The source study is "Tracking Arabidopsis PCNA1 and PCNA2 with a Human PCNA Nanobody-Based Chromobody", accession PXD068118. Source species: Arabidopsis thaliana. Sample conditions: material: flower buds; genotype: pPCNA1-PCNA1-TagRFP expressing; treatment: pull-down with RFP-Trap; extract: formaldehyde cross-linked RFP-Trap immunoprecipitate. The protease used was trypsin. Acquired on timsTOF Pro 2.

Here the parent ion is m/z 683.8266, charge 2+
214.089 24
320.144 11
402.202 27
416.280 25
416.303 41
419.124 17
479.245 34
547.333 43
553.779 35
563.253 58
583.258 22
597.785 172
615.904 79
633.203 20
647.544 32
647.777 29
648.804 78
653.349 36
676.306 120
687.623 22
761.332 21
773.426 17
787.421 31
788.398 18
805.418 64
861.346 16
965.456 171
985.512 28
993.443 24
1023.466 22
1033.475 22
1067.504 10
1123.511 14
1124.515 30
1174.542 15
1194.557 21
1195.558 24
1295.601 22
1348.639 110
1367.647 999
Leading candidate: ATAGTC[Carbamidomethyl]EEMIKR [low]; else ATAGTC[Carbamidomethyl]EEMLKR [low]
Leucine and isoleucine cannot be told apart here.
Measured neutral mass: 1365.639 Da
Peak annotations (first sequence):
402.202	b5
416.303	y3
419.124	int C[Carbamidomethyl]EE
547.333	y4
597.785	y10++
787.421	y6-H2O
788.398	y6-NH3
805.418	y6
965.456	y7
1123.511	y9
1174.542	b11-H2O
1194.557	y10
1195.558	y10 isotope
1295.601	y11